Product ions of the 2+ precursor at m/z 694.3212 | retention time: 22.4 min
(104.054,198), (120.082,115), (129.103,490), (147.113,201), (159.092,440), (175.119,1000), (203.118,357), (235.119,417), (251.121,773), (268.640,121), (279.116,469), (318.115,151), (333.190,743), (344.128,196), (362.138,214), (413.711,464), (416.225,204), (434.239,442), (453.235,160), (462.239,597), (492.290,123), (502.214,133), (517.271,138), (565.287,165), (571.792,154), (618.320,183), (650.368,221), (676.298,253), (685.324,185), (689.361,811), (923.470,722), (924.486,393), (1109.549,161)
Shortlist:
1. FMADPHATTPGSR - 90%
Modifications: none; Molecular formula: C59H90N18O19S; Precursor error: -5.2 ppm; Protein's organism: Myxococcus xanthus; Residues whose order the peaks leave open: F1-M2, A3-D4, P10-S12
Interpreted peaks: {"y1": 175.119, "y7": 689.361, "a2": 251.121, "y9": 923.470, "y9^2": 462.239, "b2": 279.116, "y8^2": 413.711, "internal PH": 235.119, "y4": 416.225, "imm(M)": 104.054, "precursor-18^2": 685.324, "y6": 618.320, "y9-18^2": 453.235, "y5": 517.271, "imm(F)": 120.082}

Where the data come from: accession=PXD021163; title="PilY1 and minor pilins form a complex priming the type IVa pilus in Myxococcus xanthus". Derived from Myxococcus xanthus DK 1622. Conditions of this sample: strain: DK1622 derivative. Cleaved with trypsin. The mass spectrometer was Q Exactive.